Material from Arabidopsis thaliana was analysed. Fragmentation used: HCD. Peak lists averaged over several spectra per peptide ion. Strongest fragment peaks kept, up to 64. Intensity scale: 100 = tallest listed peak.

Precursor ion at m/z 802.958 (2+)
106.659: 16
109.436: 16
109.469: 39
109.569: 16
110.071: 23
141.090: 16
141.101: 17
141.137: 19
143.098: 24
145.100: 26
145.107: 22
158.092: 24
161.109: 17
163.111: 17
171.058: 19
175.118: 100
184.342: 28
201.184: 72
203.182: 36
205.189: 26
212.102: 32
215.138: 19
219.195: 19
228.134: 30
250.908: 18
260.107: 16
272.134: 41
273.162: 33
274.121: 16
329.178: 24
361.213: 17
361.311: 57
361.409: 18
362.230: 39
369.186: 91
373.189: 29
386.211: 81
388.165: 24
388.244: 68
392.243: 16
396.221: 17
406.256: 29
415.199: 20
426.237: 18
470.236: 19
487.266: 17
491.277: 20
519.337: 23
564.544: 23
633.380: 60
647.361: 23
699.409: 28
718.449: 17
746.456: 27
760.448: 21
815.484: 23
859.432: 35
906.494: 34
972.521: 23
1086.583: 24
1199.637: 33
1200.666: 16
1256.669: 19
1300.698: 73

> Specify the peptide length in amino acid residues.
Length: 11 residues.

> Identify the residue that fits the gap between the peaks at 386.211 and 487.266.
The residue matching the gap of 101.055 is threonine (T), residue mass 101.048.

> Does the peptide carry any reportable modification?
Yes, the peptide bears an iTRAQ 8-plex tag on the N-terminus and carbamidomethylation on C5.

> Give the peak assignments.
y1: 175.118
y3-17: 369.186
y3: 386.211
b3: 633.380
y2-17: 272.134
y7: 859.432
b5: 906.494
y10: 1199.637
b1: 406.256
internal-LC[+57.0215]V: 373.189
y6: 699.409
b4: 746.456
y1-17: 158.092
y9: 1086.583
internal-NLC[+57.0215]: 388.165
b2: 519.337
y8: 972.521
y4-17: 470.236
internal-LTPN: 426.237
y4: 487.266

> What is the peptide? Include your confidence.
[+304.2054]-TLNLC[+57.0215]VLTPNR
Confidence: 0.99

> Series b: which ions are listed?
b1, b2, b3, b4 and b5.

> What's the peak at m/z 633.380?
For m/z 633.380, the assignment is b3: the first 3 residues (TLN), charge 1+.